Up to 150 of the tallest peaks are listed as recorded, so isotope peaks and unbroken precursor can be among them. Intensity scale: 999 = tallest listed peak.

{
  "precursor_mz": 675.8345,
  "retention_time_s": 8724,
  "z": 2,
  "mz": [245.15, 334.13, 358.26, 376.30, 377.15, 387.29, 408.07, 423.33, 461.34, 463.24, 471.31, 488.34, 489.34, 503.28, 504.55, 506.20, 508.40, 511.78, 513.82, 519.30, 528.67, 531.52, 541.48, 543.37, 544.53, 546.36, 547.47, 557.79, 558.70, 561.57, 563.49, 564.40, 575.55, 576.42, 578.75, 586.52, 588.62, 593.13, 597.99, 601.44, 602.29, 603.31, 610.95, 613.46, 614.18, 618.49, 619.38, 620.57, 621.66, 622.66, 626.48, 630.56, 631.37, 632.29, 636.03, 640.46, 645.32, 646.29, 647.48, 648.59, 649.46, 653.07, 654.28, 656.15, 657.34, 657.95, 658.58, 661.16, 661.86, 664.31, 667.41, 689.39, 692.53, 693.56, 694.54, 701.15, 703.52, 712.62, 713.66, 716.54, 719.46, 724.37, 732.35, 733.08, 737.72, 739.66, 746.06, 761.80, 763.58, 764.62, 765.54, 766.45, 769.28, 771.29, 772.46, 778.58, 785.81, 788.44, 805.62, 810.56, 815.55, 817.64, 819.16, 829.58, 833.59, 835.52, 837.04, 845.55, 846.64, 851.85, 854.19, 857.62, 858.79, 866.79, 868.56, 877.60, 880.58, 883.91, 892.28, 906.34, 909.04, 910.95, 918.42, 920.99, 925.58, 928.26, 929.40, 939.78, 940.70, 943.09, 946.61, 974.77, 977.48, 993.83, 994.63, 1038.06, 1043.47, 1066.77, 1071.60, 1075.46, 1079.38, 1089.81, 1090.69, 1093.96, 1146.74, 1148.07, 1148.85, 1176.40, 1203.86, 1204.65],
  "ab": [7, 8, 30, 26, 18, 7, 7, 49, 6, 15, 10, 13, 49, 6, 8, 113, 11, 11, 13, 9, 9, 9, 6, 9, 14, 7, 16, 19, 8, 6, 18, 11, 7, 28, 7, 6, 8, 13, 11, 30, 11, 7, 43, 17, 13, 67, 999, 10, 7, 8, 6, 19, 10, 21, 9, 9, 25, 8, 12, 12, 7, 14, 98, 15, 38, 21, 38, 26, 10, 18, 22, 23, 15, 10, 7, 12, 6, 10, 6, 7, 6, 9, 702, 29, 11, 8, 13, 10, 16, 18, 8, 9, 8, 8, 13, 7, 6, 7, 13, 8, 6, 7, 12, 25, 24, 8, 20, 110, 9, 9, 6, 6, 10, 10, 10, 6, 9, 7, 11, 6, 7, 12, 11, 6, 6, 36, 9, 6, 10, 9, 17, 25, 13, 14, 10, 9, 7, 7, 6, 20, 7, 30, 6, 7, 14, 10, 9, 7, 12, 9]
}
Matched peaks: y3 = 423.33; b4 = 506.20; y10^2 = 610.95; y5 = 619.38; y5 iso1 = 620.57; y6 or b6 = 732.35; b7 = 829.58; y7 = 845.55; y7 iso1 = 846.64; y8 = 974.77; b9 = 1075.46; y9 = 1089.81; y9 iso1 = 1090.69
Sequence: (+43.01)-SMDELLPVFEK
Match probability: 0.85
Lower-ranked matches: none
Mods: carbamylation on the N-terminus
Chemical formula: C60H95N13O20S
Monoisotopic mass: 1349.6537 Da
Precursor error: +0.5 ppm
Bonds covered: 8 of 10
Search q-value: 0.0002
Taxon: Bacillus subtilis
Precursor neutral mass: 1349.654 Da

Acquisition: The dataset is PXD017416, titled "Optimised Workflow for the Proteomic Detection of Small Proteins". Sample origin: Bacillus subtilis subsp. subtilis str. 168. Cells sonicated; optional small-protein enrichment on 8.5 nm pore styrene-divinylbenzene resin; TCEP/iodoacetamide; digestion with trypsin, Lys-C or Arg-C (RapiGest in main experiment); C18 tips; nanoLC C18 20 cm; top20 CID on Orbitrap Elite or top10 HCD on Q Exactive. Sample conditions: strain: 168 trp+; material: cells; extract: Lys-C digest; method: LTQ Orbitrap Elite, CID. Protease for the digest: trypsin. Acquired with CID fragmentation. MS2 resolution: low (0.5 m/z tolerance).